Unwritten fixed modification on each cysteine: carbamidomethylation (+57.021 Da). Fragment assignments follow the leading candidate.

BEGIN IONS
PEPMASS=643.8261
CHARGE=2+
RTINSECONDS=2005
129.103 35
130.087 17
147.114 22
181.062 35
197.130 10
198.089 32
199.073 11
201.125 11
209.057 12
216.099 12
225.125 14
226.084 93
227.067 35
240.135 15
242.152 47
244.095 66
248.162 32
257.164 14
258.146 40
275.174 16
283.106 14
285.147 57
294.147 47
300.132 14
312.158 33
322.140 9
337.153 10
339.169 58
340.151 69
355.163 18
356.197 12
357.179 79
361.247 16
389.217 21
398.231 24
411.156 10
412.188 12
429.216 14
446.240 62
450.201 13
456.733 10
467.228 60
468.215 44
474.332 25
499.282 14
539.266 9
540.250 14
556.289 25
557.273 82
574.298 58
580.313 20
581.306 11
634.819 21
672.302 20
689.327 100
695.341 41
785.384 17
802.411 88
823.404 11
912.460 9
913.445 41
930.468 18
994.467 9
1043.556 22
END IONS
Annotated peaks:
y_1 +K: 147.114
y_2 +Q: 275.174
y_3 +N: 389.217
y_4 +G: 446.240
y_5 +Q: 574.298
y_6 +D: 689.327
y_7 +L: 802.411
y_8 +Q: 930.468
y_9 +L: 1043.556
b_2 +QD: 244.095
b_3 +L: 357.179
y_1-H2O: 129.103
y_1-NH3: 130.087
y_2-H2O: 257.164
y_2-NH3: 258.146
y_4-NH3: 429.216
y_5-NH3: 557.273
y_6-NH3: 672.302
y_7-NH3: 785.384
y_8-H2O: 912.460
y_8-NH3: 913.445
y_8-H2O++: 456.733
b_2-H2O: 226.084
b_2-NH3: 227.067
b_3-H2O: 339.169
b_3-NH3: 340.151
b_4-H2O: 467.228
b_4-NH3: 468.215
b_5-H2O: 580.313
b_6-H2O: 695.341
b_7-H2O: 823.404
b_9-H2O: 994.467
a_2: 216.099
precursor-H2O++: 634.819
internal-LQ: 242.152
internal-QGN: 300.132
Matches:
#1 QDLQLDQGNQK: 99%
Modified residues: none
Calculated monoisotopic mass: 1285.6262 Da
Error: +8.9 ppm
Matched intensity: 72%
Protein: Leucine zipper transcription factor-like protein 1 (LZTFL1, Q9NQ48)
Protein positions: 190-200
Taxon: Homo sapiens
Order not shown by the fragments: Q1-D2

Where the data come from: This one is from Homo sapiens. Peptides were fragmented with HCD.